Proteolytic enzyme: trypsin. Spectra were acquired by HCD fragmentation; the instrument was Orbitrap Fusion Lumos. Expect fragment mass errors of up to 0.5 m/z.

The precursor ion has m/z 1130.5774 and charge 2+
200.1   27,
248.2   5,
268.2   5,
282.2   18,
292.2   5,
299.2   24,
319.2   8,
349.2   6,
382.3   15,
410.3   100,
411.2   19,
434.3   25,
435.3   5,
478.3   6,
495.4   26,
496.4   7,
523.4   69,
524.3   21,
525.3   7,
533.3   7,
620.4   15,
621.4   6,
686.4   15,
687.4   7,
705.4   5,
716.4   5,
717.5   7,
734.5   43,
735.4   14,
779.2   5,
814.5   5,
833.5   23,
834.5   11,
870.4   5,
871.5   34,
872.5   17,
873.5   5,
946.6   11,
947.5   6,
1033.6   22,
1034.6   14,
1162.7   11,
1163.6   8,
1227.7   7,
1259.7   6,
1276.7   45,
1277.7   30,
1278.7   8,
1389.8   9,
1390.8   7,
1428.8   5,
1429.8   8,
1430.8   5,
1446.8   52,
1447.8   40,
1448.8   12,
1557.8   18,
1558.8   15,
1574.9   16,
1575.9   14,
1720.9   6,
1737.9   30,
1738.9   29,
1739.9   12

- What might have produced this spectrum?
  [Gln->pyro-Glu]-QVAQIYQGINESLVNSVDATK (near certain, 99%)

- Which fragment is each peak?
  248.2 y2 | 282.2 b3 | 319.2 y3 | 382.3 a4 | 410.3 b4 | 411.2 b4 13C | 434.3 y4 | 435.3 y4 13C | 495.4 a5 | 523.4 b5 | 524.3 b5 13C | 533.3 y5 | 620.4 y6 | 621.4 y6 13C | 686.4 b6 | 687.4 b6 13C | 716.4 y7-H2O | 717.5 y7-NH3 | 734.5 y7 | 735.4 y7 13C | 814.5 b7 | 833.5 y8 | 834.5 y8 13C | 871.5 b8 | 872.5 b8 13C | 946.6 y9 | 947.5 y9 13C | 1033.6 y10 | 1034.6 y10 13C | 1162.7 y11 | 1163.6 y11 13C | 1227.7 b11 | 1259.7 y12-NH3 | 1276.7 y12 | 1277.7 y12 13C | 1389.8 y13 | 1390.8 y13 13C | 1428.8 y14-H2O | 1429.8 y14-NH3 | 1430.8 y14-NH3 13C | 1446.8 y14 | 1447.8 y14 13C | 1557.8 y15-NH3 | 1558.8 y15-NH3 13C | 1574.9 y15 | 1575.9 y15 13C | 1720.9 y16-NH3 | 1737.9 y16 | 1738.9 y16 13C

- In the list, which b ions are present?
  b3, b4, b5, b6, b7, b8 and b11.

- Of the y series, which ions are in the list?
  y2, y3, y4, y5, y6, y7, y8, y9, y10, y11, y12, y13, y14, y15 and y16.

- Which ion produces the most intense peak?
  m/z 410.3, ion b4, the first 4 residues (QVAQ), charge 1+.

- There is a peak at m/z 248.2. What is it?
  What appears at m/z 248.2 is y2, namely the last 2 residues (TK), charge 1+.